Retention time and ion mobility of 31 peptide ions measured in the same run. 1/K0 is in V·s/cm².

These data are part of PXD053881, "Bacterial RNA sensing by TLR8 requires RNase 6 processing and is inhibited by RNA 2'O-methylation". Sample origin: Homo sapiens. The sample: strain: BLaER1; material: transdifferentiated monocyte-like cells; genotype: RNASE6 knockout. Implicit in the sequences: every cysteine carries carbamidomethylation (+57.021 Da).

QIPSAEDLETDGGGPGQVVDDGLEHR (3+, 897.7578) RT 66.0 min; 1/K0 = 0.979
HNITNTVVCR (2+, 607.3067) RT 11.5 min; 1/K0 = 0.913
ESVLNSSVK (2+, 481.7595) RT 15.4 min; 1/K0 = 0.822
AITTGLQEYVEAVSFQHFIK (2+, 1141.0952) RT 86.5 min; 1/K0 = 1.363
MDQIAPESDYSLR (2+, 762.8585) RT 47.5 min; 1/K0 = 0.992
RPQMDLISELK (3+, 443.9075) RT 52.3 min; 1/K0 = 0.742
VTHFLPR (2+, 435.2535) RT 31.5 min; 1/K0 = 0.823
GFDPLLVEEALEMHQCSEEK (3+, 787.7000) RT 83.0 min; 1/K0 = 0.959
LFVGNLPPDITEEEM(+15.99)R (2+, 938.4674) RT 71.5 min; 1/K0 = 1.120
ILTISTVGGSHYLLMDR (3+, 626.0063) RT 71.2 min; 1/K0 = 0.899
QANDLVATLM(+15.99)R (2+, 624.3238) RT 46.8 min; 1/K0 = 0.906
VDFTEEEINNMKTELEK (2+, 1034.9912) RT 71.1 min; 1/K0 = 1.232
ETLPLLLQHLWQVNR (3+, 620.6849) RT 87.4 min; 1/K0 = 0.869
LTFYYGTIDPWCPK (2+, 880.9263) RT 82.7 min; 1/K0 = 1.088
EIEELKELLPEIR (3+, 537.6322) RT 78.4 min; 1/K0 = 0.779
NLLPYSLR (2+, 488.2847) RT 57.8 min; 1/K0 = 0.823
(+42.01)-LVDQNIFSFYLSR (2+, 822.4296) RT 92.1 min; 1/K0 = 1.059
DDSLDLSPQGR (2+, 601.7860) RT 34.1 min; 1/K0 = 0.894
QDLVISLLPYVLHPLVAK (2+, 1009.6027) RT 93.0 min; 1/K0 = 1.303
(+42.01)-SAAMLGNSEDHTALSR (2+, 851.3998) RT 34.2 min; 1/K0 = 1.127
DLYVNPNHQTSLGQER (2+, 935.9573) RT 33.3 min; 1/K0 = 1.101
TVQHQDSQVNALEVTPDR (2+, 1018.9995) RT 29.7 min; 1/K0 = 1.118
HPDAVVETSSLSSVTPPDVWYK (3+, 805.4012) RT 71.6 min; 1/K0 = 0.927
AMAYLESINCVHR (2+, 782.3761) RT 47.5 min; 1/K0 = 1.070
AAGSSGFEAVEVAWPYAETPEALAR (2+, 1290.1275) RT 85.1 min; 1/K0 = 1.312
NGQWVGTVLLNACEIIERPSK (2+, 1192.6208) RT 85.8 min; 1/K0 = 1.402
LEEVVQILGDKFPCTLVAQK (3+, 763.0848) RT 82.6 min; 1/K0 = 0.925
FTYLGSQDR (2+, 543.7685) RT 27.2 min; 1/K0 = 0.862
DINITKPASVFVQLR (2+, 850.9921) RT 74.3 min; 1/K0 = 1.112
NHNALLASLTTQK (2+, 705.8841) RT 38.0 min; 1/K0 = 0.995
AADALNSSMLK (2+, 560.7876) RT 34.6 min; 1/K0 = 0.869